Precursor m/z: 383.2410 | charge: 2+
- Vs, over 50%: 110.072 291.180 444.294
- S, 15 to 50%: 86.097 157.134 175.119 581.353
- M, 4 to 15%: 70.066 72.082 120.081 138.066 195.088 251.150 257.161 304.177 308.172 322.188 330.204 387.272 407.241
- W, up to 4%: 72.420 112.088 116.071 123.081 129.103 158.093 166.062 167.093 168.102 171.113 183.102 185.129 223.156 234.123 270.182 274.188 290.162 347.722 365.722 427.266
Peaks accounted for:
| m/z | ion |
|---|---|
| 175.119 | y(1) +R |
| 274.188 | y(2) +V |
| 387.272 | y(3) +L |
| 444.294 | y(4) +G |
| 581.353 | y(5) +H |
| 291.180 | y(5)++ |
| 347.722 | y(6)++ +L |
| 185.129 | b(2) +AL |
| 322.188 | b(3) +H |
| 158.093 | y(1)-NH3 |
| 257.161 | y(2)-NH3 |
| 427.266 | y(4)-NH3 |
| 304.177 | b(3)-H2O |
| 157.134 | a(2) |
| 167.093 | HG-CO internal |
| 171.113 | GL internal |
| 195.088 | HG internal |
| 223.156 | LH-CO internal |
| 251.150 | LH internal |
| 270.182 | GLV internal |
| 308.172 | LHG internal |
| 407.241 | HGLV internal |
| 72.082 | imm. V |
| 86.097 | imm. L/I |
| 110.072 | imm. H |
| 112.088 | imm. R-NH3 |
Peptide call: ALHGLVR, very strong
Modifications: none; Monoisotopic mass: 764.4657 Da; Precursor mass error: +2.3 ppm; Bonds covered: 6 of 6; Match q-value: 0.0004; Protein's organism: Nitrospira moscoviensis; Precursor neutral mass: 764.467 Da; Residues whose order the peaks leave open: none

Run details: Sampled organism(s): Nitrospira moscoviensis. Sample details: strain: M-1; genome: NZ_CP011801.1; material: cells; medium: NOB mineral salts medium with nitrite; setting: membrane bioreactor, steady state; extract: membrane protein fraction (DDM solubilised). Peptides were produced with trypsin as the protease. Note that the instrument was Q Exactive.